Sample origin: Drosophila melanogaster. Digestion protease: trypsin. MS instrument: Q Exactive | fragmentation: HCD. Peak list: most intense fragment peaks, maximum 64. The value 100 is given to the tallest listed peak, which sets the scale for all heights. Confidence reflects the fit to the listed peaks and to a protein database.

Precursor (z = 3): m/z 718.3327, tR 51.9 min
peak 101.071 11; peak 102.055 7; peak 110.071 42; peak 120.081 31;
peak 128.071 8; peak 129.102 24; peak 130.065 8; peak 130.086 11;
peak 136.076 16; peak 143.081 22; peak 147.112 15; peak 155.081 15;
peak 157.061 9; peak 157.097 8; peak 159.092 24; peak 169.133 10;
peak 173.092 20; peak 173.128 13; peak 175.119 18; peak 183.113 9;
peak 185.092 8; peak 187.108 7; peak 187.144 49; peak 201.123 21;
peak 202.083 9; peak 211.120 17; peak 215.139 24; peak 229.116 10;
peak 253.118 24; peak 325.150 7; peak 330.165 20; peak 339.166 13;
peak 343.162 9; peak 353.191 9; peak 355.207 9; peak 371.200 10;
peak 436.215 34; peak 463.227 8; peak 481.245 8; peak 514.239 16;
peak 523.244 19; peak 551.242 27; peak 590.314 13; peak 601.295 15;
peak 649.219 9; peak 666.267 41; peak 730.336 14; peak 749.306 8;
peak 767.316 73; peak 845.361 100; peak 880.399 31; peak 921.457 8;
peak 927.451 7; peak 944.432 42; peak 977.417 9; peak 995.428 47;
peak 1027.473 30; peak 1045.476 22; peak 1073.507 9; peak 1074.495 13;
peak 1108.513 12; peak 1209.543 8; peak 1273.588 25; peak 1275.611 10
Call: RVTEDEDVTLDLTDDSSSR 99%
Modifications: none
Chemical formula: C85H141N25O40
Theoretical neutral mass: 2151.9768 Da
Precursor mass error: -0.2 ppm
Matched intensity: 63%
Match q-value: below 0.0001
Neutral mass: 2151.976 Da
Stretches of unproven order: R1-D5
Ion assignments:
ion	m/z
b7	845.361
y7	767.316
TL-28 internal	187.144
y9	995.428
b8	944.432
y6	666.267
y4	436.215
y8	880.399
b2-17^2	120.081
b9-18	1027.473
y5	551.242
b11	1273.588
TL internal	215.139
b9	1045.476
VT internal	201.123
VTE internal	330.165
b9^2	523.244
y1	175.119
b9-18^2	514.239
b5	601.295
b6	730.336
VT-28 internal	173.128
y10	1108.513
LD internal	229.116
VT-18 internal	183.113
y9-18	977.417
y7-18	749.306
imm(E)	102.055